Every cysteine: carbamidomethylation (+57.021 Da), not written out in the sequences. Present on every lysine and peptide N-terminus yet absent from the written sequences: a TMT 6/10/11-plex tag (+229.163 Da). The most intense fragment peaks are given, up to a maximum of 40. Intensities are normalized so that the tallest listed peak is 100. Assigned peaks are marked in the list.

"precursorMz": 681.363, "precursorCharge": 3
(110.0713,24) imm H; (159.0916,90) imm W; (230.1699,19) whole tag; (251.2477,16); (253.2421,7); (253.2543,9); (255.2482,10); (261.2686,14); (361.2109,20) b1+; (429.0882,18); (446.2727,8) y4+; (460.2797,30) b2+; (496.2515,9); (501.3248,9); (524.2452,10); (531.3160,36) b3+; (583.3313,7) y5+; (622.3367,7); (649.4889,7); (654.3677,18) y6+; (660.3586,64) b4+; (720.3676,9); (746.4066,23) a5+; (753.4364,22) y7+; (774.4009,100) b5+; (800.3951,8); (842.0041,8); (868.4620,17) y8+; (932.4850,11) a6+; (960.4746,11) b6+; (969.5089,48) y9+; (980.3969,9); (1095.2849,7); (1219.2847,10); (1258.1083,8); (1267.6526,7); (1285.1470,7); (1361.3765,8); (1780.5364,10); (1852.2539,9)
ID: MVAENWITDVAHTLGR, 99%
Monoisotopic mass: 2041.0618 Da
Share of listed intensity explained: 72%
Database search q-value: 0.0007
Taxon: Cyprinodon variegatus
Precursor neutral mass: 2041.067 Da
Cleavage: one end was not made by the enzyme
Order not shown by the fragments: T13-R16

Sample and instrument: organism=Cyprinodon variegatus. Sample details: run type: fraction series; material: liver; sex: male; TMT mix: 5 ethinyl estradiol 100 ng/L pools and 5 solvent control (DMSO) pools; time: 7 days exposure. Protein digestion was performed with trypsin. The instrument in this experiment was LTQ Orbitrap Elite.